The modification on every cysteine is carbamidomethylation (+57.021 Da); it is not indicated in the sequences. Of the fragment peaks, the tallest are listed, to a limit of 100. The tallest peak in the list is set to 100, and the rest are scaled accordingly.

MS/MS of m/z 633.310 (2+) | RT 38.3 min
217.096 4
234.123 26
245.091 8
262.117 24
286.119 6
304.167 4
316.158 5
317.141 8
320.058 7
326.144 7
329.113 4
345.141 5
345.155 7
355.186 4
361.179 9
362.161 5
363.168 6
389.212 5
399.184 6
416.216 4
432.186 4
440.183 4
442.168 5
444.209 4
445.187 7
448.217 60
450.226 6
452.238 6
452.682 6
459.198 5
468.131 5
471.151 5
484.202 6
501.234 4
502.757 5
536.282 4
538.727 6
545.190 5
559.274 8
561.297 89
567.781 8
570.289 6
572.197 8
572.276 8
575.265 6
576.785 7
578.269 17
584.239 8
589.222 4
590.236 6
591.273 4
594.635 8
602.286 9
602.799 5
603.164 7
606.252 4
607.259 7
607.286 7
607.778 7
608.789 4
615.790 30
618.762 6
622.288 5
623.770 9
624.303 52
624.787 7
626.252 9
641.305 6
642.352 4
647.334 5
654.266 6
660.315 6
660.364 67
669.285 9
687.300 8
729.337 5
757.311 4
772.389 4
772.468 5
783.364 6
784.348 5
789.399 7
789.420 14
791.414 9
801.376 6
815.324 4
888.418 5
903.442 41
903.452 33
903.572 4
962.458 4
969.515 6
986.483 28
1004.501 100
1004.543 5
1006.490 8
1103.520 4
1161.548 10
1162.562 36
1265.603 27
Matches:
* NFTNEVISGER | 99%
Modified residues: none | Formula: C53H84N16O20 | Calculated mass: 1264.6048 Da | Matched intensity: 53% | Cleavages seen: 8 of 10 | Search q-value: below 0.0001 | Organism: Flavobacterium johnsoniae
Peak identities: {"1004.501": "y9", "561.297": "y5", "660.364": "y6", "448.217": "y4", "624.303": "p-H2O++", "903.452": "y8", "986.483": "y9-H2O", "234.123": "a2", "262.117": "b2", "789.420": "y7", "361.179": "y3", "567.781": "y10-NH3++", "687.300": "b6-H2O", "245.091": "b2-NH3", "624.787": "p-NH3++", "345.155": "b3-H2O", "363.168": "b3", "452.238": "y8++", "801.376": "b7-NH3", "502.757": "y9++", "888.418": "b8-NH3", "459.198": "b4-H2O", "345.141": "int. TNE", "304.167": "y2", "606.252": "b5", "589.222": "b5-NH3", "772.389": "y7-NH3", "962.458": "b9", "642.352": "y6-H2O", "444.209": "int. TNEV"}

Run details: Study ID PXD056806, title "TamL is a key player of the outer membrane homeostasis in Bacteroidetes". The sample under study is from Flavobacterium johnsoniae. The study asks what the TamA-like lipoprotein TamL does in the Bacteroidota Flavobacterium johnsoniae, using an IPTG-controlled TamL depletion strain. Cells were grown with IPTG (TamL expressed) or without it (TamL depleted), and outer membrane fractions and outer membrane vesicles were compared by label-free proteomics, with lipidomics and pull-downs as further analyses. Recorded for this sample: medium: CYE medium. Protein cleavage by trypsin. The spectra were recorded on timsTOF Pro.